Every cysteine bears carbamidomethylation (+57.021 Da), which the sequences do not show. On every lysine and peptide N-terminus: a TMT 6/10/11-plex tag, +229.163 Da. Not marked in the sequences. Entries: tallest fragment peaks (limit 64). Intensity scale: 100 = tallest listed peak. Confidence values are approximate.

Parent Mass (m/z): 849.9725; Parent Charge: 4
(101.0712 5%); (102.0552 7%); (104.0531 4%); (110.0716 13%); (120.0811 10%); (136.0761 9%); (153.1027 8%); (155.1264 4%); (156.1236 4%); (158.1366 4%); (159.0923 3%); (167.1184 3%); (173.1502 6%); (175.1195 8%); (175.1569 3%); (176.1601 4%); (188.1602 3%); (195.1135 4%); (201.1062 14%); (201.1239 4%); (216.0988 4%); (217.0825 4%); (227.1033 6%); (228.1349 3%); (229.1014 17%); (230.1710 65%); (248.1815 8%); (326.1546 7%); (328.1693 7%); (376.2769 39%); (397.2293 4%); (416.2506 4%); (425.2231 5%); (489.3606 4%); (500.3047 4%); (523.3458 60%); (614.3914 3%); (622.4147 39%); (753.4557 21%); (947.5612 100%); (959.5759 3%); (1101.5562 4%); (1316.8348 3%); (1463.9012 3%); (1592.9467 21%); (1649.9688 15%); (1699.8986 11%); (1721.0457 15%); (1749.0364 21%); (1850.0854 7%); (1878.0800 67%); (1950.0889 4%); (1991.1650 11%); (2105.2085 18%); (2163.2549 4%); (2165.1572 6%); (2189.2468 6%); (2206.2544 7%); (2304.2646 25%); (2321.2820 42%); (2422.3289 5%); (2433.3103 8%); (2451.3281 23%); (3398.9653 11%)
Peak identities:
imm(E): 102.06
imm(M): 104.05
imm(F): 120.08
imm(W): 159.09
internal-PP-CO: 167.12
internal-PP: 195.11
internal-PM-CO: 201.11
internal-NT: 216.10
internal-TD: 217.08
internal-EP: 227.10
internal-LN: 228.13
internal-PM: 229.10
tag ion: 230.17
internal-PPM: 326.15
internal-PMV: 328.17
y1: 376.28
b1: 416.25
internal-PPMV: 425.22
y2: 523.35
y3: 622.41
y4: 753.46
y6: 947.56
b4: 959.58
b5: 1316.83
b6: 1463.90
b7: 1592.95
b8: 1649.97
a9: 1721.05
b9: 1749.04
a10: 1850.09
b10: 1878.08
b11: 1991.17
b12: 2105.21
b13-NH3: 2189.25
b13: 2206.25
b14-NH3: 2304.26
b14: 2321.28
b15-NH3: 2433.31
First choice: WGKEKFEGVELNTDEPPMVFK
Match confidence: firm, 99%
PTMs: only the fixed ones | Chemical formula: C146[13C]16H250N30[15N]4O42S | Precursor mass error: -0.1 ppm | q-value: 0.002 | From protein: Ubiquitin carboxyl-terminal hydrolase 14 (USP14, P54578) | Location: 10-30 | Taxon: Homo sapiens | Neutral mass: 3395.861 Da

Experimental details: The sample under study is from Homo sapiens. Sample details: strain: iPSC line with NKX2-1 GFP and SFTPC tdTomato reporters; material: iPSC-derived alveolar epithelial type 2 cells; genotype: doxycycline-inducible KRAS G12D in AAVS1; extract: whole proteome; tmt mix: doxycycline vs vehicle. Digestion: trypsin. For these measurements the instrument was Q Exactive HF-X. The peak lists were processed by MaxQuant, which moves fragments of known charge to their 1+ m/z.